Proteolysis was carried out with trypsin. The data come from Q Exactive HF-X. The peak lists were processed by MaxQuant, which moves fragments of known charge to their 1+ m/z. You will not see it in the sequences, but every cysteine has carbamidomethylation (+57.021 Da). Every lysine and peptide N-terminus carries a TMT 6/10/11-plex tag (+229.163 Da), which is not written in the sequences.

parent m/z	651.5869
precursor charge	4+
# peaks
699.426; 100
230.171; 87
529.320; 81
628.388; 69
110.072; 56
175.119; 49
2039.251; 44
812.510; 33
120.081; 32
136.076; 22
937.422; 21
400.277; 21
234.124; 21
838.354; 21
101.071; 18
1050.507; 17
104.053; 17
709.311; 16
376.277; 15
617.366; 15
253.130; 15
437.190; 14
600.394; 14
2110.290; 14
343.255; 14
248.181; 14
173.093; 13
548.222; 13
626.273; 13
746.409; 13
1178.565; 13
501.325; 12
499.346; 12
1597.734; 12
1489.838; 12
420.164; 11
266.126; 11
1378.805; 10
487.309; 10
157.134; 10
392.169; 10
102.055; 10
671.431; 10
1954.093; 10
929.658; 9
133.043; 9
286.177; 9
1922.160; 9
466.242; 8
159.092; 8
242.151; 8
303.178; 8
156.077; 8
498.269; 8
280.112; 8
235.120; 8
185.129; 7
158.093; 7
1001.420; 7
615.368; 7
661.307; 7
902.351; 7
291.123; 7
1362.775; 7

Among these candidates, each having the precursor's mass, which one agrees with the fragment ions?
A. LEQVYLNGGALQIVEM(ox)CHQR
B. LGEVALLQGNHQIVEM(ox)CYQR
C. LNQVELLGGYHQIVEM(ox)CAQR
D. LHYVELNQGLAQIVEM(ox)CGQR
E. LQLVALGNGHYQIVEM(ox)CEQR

Option B.

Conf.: 99%
Matched peaks: immonium Q = 101.071 | immonium E = 102.055 | immonium M = 104.053 | immonium H = 110.072 | immonium C(cam) = 133.043 | immonium Y = 136.076 | AL-CO internal = 157.134 | y1-NH3 = 158.093 | y1 = 175.119 | AL internal = 185.129 | intact tag = 230.171 | LQ internal = 242.151 | HQ internal = 266.126 | y2 = 303.178 | b1 = 343.255 | b2 = 400.277 | QGNH internal = 437.190 | y3 = 466.242 | a3 = 501.325 | b3 = 529.320 | a4 = 600.394 | y4 = 626.273 | b4 = 628.388 | a5 = 671.431 | b5 = 699.426 | y5-CH4SO = 709.311 | b6 = 812.510 | y6-CH4SO = 838.354 | y6 = 902.351 | y7-CH4SO = 937.422 | y7 = 1001.420 | y8-CH4SO = 1050.507 | y9-CH4SO = 1178.565 | b12 = 1489.838